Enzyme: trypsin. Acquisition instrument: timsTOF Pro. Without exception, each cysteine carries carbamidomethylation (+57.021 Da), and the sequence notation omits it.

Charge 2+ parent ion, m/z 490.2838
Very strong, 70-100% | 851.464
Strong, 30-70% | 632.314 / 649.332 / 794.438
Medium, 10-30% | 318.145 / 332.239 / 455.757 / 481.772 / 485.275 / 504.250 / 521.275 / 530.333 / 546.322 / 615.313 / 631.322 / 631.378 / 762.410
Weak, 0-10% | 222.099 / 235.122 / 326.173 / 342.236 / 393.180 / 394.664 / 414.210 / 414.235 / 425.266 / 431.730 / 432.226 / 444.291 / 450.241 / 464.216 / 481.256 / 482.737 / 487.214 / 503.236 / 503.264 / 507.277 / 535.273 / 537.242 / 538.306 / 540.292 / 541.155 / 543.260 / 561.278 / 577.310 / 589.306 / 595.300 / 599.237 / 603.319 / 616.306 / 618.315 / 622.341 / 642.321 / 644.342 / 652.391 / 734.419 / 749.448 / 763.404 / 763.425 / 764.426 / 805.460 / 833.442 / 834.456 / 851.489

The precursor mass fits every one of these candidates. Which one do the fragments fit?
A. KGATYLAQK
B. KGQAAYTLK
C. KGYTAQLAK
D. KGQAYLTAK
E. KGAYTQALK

KGYTAQLAK, labeled C.

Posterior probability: 0.99
Peak identities: {"530.333": "y5", "631.378": "y6", "794.438": "y7", "851.464": "y8", "450.241": "b4", "521.275": "b5", "649.332": "b6", "762.410": "b7", "833.442": "b8", "432.226": "b4-H2O", "503.264": "b5-H2O", "504.250": "b5-NH3", "631.322": "b6-H2O", "632.314": "b6-NH3", "734.419": "a7", "805.460": "a8", "481.772": "prec-NH3(2+)", "393.180": "internal-GYTA", "414.235": "internal-TAQL", "464.216": "internal-YTAQ"}